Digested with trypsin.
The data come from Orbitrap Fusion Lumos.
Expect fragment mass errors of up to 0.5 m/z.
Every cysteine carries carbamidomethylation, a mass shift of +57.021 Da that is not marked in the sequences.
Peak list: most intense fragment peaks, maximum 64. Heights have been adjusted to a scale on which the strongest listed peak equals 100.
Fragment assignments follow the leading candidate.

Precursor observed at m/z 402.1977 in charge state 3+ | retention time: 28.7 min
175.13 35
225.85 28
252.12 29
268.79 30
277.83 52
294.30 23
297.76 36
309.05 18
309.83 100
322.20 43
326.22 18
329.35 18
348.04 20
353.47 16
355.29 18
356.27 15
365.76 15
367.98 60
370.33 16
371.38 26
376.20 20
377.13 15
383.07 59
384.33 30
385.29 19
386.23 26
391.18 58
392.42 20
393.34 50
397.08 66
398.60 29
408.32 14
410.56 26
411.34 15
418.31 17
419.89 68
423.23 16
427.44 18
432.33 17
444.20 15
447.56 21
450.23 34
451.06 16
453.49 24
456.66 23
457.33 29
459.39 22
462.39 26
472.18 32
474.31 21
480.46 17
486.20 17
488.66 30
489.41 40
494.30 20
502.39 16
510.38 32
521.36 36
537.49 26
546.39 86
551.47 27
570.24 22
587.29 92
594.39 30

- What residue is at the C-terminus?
  Lysine, i.e. K.

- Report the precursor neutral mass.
  1203.571 Da, which is the difference m/z − 1.00728 multiplied by 3.

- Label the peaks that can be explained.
  y5(2+) (309.83); b5 (587.29); y3 (393.34); y4 (521.36); b4 (472.18); b2 (252.12); b5(2+) or y2 (294.30); y3-17 (376.20)

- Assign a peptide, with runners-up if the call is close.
  * HNGYDPKVM[+15.9949]K, 98%

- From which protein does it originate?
  Creatine kinase S-type, mitochondrial (CKMT2, A0A6J0TID5), residues 131 to 140.

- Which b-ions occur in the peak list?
  b2, b4 and b5.

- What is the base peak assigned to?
  What appears at m/z 309.83 is y5(2+), namely the last 5 residues (PKVMK), charge 2+.

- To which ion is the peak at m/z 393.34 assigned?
  Assignment for m/z 393.34: y3, i.e. the last 3 residues (VMK), charge 1+.